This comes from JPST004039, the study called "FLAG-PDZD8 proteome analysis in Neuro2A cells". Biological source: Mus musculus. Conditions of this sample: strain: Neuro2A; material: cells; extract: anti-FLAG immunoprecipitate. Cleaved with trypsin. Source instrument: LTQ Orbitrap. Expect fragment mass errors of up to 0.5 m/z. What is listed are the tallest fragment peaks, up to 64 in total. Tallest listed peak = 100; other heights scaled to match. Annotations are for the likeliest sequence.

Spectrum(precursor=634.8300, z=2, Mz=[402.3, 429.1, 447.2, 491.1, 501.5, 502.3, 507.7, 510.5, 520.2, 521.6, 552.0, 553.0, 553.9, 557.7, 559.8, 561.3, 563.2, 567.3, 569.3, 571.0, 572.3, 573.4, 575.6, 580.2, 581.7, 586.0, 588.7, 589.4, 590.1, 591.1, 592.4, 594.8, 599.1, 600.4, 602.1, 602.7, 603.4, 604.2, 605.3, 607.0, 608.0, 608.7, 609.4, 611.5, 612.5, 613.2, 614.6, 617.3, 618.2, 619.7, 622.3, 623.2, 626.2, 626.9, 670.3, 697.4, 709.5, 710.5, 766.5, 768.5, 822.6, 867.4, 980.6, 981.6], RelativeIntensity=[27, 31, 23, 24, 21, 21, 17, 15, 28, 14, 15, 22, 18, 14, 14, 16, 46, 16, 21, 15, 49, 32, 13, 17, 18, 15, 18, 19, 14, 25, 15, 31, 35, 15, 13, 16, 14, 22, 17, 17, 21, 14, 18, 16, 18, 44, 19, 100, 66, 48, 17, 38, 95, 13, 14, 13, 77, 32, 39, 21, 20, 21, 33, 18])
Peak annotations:
402.3  y3 +NLR
572.3  y5 +AV
709.5  y6 +H
822.6  y7 +I
980.6  y9 +SA
571.0  y10(2+) +C[Carbamidomethyl]
447.2  b4
697.4  b6 +IH
867.4  b8 +AV
429.1  b4-18
626.2  precursor-18(2+)
710.5  y6+i
981.6  y9+i
Putative peptide: [Carbamidomethyl]-AC[Carbamidomethyl]SAIHAVNLR
Posterior probability: 0.80
Neutral mass: 1267.645 Da